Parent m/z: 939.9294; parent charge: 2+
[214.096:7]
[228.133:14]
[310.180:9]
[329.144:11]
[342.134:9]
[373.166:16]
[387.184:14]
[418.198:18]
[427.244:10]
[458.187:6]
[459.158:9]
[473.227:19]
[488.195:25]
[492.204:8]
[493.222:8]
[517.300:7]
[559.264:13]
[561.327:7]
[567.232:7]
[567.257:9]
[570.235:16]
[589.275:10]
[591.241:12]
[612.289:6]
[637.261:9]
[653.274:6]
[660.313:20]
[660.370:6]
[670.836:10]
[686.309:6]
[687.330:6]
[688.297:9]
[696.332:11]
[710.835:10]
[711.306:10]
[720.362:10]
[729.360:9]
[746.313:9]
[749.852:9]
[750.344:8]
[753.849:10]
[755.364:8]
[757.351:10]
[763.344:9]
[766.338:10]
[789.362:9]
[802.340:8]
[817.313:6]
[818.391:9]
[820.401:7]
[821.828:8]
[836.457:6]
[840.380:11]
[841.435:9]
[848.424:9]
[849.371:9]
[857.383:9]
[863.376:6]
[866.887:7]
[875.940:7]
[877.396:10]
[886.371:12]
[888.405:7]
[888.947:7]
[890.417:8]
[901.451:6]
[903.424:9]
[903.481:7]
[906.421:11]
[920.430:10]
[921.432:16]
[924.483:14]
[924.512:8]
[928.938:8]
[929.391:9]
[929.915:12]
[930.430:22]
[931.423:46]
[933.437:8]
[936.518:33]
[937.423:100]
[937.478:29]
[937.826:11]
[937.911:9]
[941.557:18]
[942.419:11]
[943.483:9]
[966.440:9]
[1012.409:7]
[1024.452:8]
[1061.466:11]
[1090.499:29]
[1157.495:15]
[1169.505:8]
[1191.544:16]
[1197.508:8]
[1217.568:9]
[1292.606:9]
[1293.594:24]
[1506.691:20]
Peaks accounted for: 660.31 [y5], 818.39 [y7 +SA], 1090.50 [y10 +GQS], 1191.54 [y11 +T], 1292.61 [y12 +T], 696.33 [y13(2+) +V], 1506.69 [y14 +D], 753.85 [y14(2+)], 373.17 [b2 +WW], 488.20 [b3 +D], 688.30 [b5 +VT], 789.36 [b6 +T], 1061.47 [b9 +GQS], 888.41 [y8-NH3], 687.33 [y13-H2O(2+)], 931.42 [precursor-NH3(2+)]
Suggested sequence: WWDVTTGQSSAFNSHR [0.90]
PTMs: none; Precursor error: -0.1 ppm; Backbone bonds with an ion: 7 of 15; Observed mass: 1877.844 Da

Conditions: Organism of origin: Arabidopsis thaliana. Conditions of this sample: extract: IgG bead affinity purification, in-gel tryptic digest. The digest was prepared with trypsin. These spectra were measured on maXis.